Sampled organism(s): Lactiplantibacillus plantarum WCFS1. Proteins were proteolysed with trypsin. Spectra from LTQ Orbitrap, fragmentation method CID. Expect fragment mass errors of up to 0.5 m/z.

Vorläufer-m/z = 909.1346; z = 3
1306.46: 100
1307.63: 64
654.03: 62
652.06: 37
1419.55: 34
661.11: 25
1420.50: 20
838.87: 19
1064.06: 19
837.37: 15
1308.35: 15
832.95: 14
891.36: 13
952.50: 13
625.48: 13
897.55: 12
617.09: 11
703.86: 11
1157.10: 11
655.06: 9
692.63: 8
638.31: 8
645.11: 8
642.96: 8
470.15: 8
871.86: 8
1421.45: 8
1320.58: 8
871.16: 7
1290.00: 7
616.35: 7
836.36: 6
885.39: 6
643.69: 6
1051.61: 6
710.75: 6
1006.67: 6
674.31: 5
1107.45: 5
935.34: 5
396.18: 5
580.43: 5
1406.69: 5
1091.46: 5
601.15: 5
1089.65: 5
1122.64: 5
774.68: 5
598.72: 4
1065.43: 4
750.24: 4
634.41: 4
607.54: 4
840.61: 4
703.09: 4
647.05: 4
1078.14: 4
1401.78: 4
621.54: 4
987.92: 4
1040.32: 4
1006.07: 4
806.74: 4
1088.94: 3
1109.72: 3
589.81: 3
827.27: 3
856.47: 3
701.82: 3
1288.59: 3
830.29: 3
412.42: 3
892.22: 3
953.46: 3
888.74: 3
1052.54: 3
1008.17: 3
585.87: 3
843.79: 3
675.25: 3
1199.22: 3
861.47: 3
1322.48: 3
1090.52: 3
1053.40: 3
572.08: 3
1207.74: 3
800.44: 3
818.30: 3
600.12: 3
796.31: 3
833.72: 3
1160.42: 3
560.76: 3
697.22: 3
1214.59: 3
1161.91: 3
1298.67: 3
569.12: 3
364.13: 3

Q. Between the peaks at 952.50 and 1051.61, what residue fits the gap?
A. The residue mass of valine (V) is 99.07, which matches the gap of 99.11.

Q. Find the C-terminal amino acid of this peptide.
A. K = lysine.

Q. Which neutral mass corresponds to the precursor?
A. Mass (neutral) 2724.382 Da, computed as (m/z − 1.00728) × 3.

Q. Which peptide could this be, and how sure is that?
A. NPTTGKDFTTDAAVPSAVDYNLTKAK
Confidence: very high, 99%

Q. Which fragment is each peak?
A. {"674.31": "y(6)", "837.37": "y(7) +Y", "952.50": "y(8) +D", "1051.61": "y(9) +V", "1122.64": "y(10) +A", "654.03": "y(12)++ +PS", "1064.06": "y(20)++", "838.87": "y(24)+++", "625.48": "b(12)++", "1320.58": "b(13) +A", "661.11": "b(13)++", "1419.55": "b(14) +V", "1288.59": "y(12)-H2O", "652.06": "b(13)-H2O++ or b(13)-NH3++", "703.86": "y(13)++ or y(20)-H2O+++", "1306.46": "y(12) or y(25)++", "675.25": "y(6) isotope", "953.46": "y(8) isotope", "1052.54": "y(9) isotope", "1420.50": "b(14) isotope"}